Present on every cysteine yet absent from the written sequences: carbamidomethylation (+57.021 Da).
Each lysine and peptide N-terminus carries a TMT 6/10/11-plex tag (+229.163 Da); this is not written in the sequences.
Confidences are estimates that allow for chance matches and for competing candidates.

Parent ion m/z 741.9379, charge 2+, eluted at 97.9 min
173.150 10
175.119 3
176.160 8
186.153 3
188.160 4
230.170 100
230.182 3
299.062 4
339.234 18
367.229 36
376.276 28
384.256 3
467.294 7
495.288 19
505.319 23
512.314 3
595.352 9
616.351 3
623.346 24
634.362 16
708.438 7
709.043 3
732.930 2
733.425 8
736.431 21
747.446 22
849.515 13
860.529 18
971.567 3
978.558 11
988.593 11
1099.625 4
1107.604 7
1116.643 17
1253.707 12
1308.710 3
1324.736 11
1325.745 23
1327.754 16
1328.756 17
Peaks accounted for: 376.276 -> y1+, 505.319 -> y2+, 634.362 -> y3+, 747.446 -> y4+, 860.529 -> y5+, 988.593 -> y6+, 1116.643 -> y7+, 367.229 -> b1+, 495.288 -> b2+, 623.346 -> b3+, 736.431 -> b4+, 849.515 -> b5+, 978.558 -> b6+, 1107.604 -> b7+, 616.351 -> y3-H2O+, 971.567 -> y6-NH3+, 1099.625 -> y7-NH3+, 339.234 -> a1+, 467.294 -> a2+, 595.352 -> a3+, 708.438 -> a4+, 732.930 -> precursor-H2O++, 733.425 -> precursor-NH3++, 230.170 -> tag ion
Possible identities:
#1 HQQLLEEK, probability 0.99
Molecular formula: C60[13C]8H113N15[15N]2O19
Monoisotopic mass: 1481.8608 Da
Cleavages seen: 7 of 7
Source protein: Myosin-10 (MYH10, P35580)
Location: 882-889
Protein's organism: Homo sapiens
Measured neutral mass: 1481.861 Da

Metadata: Material from Homo sapiens was analysed. Experimental condition: material: lung tissue; clinical group: never-smoker lung adenocarcinoma without EGFR or ALK alteration; extract: tryptic peptides, high-pH reversed-phase fraction, global proteome; fraction: 10. The sample was digested using trypsin. Instrument used: Q Exactive. Fragmentation used: HCD.